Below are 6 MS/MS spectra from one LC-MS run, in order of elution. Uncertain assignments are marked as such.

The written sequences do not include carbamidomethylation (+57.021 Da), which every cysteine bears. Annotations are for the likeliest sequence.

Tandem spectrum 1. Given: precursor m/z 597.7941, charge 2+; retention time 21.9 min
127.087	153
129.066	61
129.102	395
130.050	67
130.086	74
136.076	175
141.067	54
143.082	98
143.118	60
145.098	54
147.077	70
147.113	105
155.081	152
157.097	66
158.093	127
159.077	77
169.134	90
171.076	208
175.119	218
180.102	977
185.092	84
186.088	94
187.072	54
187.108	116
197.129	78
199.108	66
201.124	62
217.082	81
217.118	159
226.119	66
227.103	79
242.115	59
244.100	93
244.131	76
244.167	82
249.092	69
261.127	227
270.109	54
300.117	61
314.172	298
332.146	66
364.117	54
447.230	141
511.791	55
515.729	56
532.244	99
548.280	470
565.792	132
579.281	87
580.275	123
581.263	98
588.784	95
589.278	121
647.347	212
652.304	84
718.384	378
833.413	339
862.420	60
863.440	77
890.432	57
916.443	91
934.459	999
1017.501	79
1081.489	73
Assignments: 175.119: y1 +R, 447.230: y4 +GQS, 548.280: y5 +T, 647.347: y6 +V, 718.384: y7 +A, 833.413: y8 +D, 934.459: y9 +T, 1081.489: y10 +M[Oxidation], 261.127: b2 +IM[Oxidation], 158.093: y1-NH3, 916.443: y9-H2O, 1017.501: y10-CH4SO, 532.244: y10-H2O++, 197.129: b2-CH4SO, 565.792: prec-CH4SO++, 588.784: prec-H2O++, 589.278: prec-NH3++, 364.117: int M[Oxidation]TD
Plausible peptides:
* IM[Oxidation]TDAVTGQSR | firm, 99%
Bond coverage: 8 of 10; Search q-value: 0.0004; Neutral mass: 1193.574 Da; Residues the ladder does not order: G8-S10

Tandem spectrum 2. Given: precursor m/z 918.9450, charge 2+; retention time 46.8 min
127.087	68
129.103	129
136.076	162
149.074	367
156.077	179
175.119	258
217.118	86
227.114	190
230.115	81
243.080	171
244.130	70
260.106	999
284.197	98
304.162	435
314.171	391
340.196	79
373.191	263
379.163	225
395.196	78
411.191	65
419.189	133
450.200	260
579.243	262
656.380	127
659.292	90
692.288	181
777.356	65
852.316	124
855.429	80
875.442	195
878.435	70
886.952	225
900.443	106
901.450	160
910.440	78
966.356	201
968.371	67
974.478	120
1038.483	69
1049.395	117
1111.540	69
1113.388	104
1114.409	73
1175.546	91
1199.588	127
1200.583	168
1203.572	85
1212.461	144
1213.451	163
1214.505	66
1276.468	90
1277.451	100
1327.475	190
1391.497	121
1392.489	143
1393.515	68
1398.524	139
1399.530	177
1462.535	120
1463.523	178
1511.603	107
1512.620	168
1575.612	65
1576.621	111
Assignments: 395.196: y3 +M[Oxidation]TK, 1038.483: y9, 1175.546: y10 +H, 777.356: y13++ +YSQ, 284.197: b3 +LGL, 129.103: y1-H2O, 974.478: y9-CH4SO, 1111.540: y10-CH4SO, 886.952: prec-CH4SO++, 910.440: prec-NH3++, 136.076: Y immonium
Plausible peptides:
* LGLYSQHSAEQLDM[Oxidation]TK | good, 90%
Bond coverage: 4 of 15; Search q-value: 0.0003; Protein: ABC transporter ATP-binding protein arb1 (ARB1, A0ABP0C2V2); Neutral mass: 1835.875 Da; Residues the ladder does not order: L1-L3, Y4-Q6, S8-D13, M14-K16
Further peaks fit a co-eluting peptide: MQLADYM[Oxidation]NCGTDDER, charge 2, m/z 917.86; its peaks: 175.119: y1, 260.106: b2, 304.162: y2, 373.191: b3, 419.189: y3, 692.288: y6, 852.316: y7, 1276.468: y10, 1391.497: y11, 1462.535: y12, 1575.612: y13

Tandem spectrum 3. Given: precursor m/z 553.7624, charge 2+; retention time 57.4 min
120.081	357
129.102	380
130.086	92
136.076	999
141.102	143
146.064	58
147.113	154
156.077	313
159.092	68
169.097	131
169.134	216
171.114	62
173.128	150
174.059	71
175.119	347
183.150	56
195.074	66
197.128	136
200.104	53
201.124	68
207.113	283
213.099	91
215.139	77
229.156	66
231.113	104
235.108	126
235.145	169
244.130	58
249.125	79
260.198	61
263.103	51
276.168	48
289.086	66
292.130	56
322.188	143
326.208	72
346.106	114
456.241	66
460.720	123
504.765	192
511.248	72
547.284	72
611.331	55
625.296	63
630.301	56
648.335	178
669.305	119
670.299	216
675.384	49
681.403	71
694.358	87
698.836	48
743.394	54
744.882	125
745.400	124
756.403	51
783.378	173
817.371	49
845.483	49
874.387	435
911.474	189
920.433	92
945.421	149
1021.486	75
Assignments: 175.119: y1 +R, 276.168: y2 +T, 547.284: y5 +AAE, 648.335: y6 +T, 174.059: b1 +[Acetyl]-M, 289.086: b2 +D, 346.106: b3 +G, 146.064: a1
Plausible peptides:
* [Acetyl]-MDGLTAAETR | good, 90%
Bond coverage: 7 of 9; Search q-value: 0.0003; Protein: Mitochondrial import inner membrane translocase subunit (TIM9, A0ABP0DEW6); Neutral mass: 1105.510 Da; Residues the ladder does not order: A6-E8

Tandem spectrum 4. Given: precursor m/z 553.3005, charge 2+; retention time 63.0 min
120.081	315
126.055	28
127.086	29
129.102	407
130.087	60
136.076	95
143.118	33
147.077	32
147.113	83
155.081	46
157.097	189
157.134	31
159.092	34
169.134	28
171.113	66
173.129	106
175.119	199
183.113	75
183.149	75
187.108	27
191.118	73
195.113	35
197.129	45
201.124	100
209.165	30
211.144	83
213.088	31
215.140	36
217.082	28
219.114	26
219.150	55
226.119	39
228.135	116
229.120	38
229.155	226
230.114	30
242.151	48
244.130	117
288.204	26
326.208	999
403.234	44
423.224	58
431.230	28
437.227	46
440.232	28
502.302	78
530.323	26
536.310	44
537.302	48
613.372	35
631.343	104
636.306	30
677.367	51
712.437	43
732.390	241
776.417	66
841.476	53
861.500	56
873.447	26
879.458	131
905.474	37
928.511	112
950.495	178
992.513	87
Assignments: 175.119: y1 +R, 288.204: y2 +L, 677.367: y5 +M[Oxidation]EL, 905.474: y7 +EV, 992.513: y8 +S, 201.124: b2 +IS, 613.372: y5-CH4SO, 712.437: y6-CH4SO, 841.476: y7-CH4SO, 928.511: y8-CH4SO, 183.113: b2-H2O, 173.129: a2
Plausible peptides:
* ISEVM[Oxidation]ELLR | good, 90%
Bond coverage: 5 of 8; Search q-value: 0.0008; Neutral mass: 1104.586 Da; Residues the ladder does not order: E3-V4, M5-L7

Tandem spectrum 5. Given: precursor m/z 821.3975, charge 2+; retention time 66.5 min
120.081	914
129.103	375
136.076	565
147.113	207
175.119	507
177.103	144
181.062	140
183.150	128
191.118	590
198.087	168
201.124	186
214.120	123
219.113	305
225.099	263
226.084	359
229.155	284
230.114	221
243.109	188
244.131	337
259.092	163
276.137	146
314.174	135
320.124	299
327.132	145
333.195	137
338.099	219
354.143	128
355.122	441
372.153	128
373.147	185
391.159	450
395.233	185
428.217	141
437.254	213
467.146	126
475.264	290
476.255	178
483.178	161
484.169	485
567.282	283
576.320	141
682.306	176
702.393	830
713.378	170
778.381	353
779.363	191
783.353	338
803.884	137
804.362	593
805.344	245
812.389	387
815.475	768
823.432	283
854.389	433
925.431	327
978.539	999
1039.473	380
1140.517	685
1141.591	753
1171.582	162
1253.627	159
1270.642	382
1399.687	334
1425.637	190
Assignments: 175.119: y1 +R, 475.264: y4 +NSV, 702.393: y6 +NI, 815.475: y7 +I, 978.539: y8 +Y, 1270.642: y10 +EY, 1399.687: y11 +E, 243.109: b2 +QN, 372.153: b3 +E, 1253.627: y10-NH3, 225.099: b2-H2O, 226.084: b2-NH3, 354.143: b3-H2O, 355.122: b3-NH3, 484.169: b4-NH3, 812.389: prec-H2O++, 259.092: int EE, 327.132: int YY, 136.076: Y immonium
Plausible peptides:
* QNEEYYININSVR | firm, 99%
Bond coverage: 7 of 12; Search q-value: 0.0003; Neutral mass: 1640.780 Da; Residues the ladder does not order: Q1-N2, E4-Y5, N8-I9, N10-V12
Further peaks fit a co-eluting peptide: AFGDITNAATDGDFTK, charge 2, m/z 822.38; its peaks: 147.113: y1, 219.113: b2, 276.137: b3, 391.159: b4, 567.282: y5, 682.306: y6, 783.353: y7, 854.389: y8, 925.431: y9, 1039.473: y10, 1140.517: y11

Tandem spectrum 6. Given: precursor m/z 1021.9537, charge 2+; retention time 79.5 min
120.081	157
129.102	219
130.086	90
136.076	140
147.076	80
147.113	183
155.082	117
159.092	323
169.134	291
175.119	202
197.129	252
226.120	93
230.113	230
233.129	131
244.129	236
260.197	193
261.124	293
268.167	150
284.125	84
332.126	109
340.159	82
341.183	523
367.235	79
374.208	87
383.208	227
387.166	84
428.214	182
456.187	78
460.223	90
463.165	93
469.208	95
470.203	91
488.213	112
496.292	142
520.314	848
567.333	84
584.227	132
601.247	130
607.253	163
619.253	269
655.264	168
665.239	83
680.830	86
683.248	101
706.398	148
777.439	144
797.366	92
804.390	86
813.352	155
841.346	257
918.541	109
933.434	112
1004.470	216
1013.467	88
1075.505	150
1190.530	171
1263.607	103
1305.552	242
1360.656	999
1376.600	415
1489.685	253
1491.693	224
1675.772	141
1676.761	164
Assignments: 147.113: y1 +K, 260.197: y2 +I, 520.314: y4 +PY, 706.398: y5 +W, 777.439: y6 +A, 1263.607: y11, 1360.656: y12 +P, 680.830: y12++, 1491.693: y13 +M, 683.248: b6, 129.102: y1-H2O, 130.086: y1-NH3, 1004.470: y8-NH3, 387.166: b4-H2O, 488.213: b5-CH4SO, 619.253: b6-CH4SO, 665.239: b6-H2O, 332.126: int PSM[Oxidation], 340.159: int PGGQ, 374.208: int PYI, 463.165: int PSM[Oxidation]M, 469.208: int PGGQE, 470.203: int DAWP, 136.076: Y immonium, 159.092: W immonium
Plausible peptides:
* YGPSM[Oxidation]MPGGQEDAWPYIK | fair, 80%
* YGPSMM[Oxidation]PGGQEDAWPYIK | speculative, 5%
Neutral mass: 2041.893 Da

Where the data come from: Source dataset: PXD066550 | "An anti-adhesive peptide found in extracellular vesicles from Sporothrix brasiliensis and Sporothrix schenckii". Sample organism: Sporothrix sp. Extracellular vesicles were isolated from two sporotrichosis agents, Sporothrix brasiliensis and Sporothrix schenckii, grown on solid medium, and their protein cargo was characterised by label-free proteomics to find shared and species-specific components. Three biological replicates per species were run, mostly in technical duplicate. The enzyme used for digestion was trypsin. For these measurements the instrument was Orbitrap Exploris 480 and fragmentation was done by HCD.